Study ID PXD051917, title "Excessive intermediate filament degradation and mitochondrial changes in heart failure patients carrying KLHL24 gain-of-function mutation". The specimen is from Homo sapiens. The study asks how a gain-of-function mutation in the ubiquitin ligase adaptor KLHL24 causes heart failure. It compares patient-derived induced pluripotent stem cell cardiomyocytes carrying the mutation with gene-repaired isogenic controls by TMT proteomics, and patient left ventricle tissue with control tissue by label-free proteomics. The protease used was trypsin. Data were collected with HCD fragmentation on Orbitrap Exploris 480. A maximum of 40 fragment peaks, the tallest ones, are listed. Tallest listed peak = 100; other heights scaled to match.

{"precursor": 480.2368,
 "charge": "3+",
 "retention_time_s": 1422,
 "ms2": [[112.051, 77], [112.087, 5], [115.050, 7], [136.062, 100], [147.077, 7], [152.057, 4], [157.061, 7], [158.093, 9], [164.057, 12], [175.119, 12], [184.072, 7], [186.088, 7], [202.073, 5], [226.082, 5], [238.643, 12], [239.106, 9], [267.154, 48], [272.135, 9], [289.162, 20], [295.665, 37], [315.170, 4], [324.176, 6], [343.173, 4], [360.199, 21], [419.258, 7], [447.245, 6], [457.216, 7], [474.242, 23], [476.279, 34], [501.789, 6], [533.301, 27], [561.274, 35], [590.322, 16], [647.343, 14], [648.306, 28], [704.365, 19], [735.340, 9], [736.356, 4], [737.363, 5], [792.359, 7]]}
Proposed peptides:
  [TMTpro]-GGGGGGGSSSNAGGR | 99%
PTMs: a TMTpro tag on the N-terminus; Chemical formula: C48[13C]7H92N20[15N]2O23; Monoisotopic mass: 1437.6881 Da; Error: +0.3 ppm; Intensity explained: 47%; From protein: AT-rich interactive domain-containing protein 3A (ARID3A, Q99856); Location: 550-564; Observed mass: 1437.689 Da; Order not fixed by the main ion series: G1-G2
Ions assigned:
561.274 → y6
476.279 → b3
648.306 → y7
533.301 → b4
474.242 → y5
360.199 → y4
289.162 → y3
704.365 → b7
590.322 → b5
647.343 → b6
175.119 → y1
735.340 → y8
272.135 → y3-NH3
158.093 → y1-NH3
115.050 → int(GG)
792.359 → y9
186.088 → int(NA)
419.258 → b2
457.216 → y5-NH3
112.087 → imm R-NH3
343.173 → y4-NH3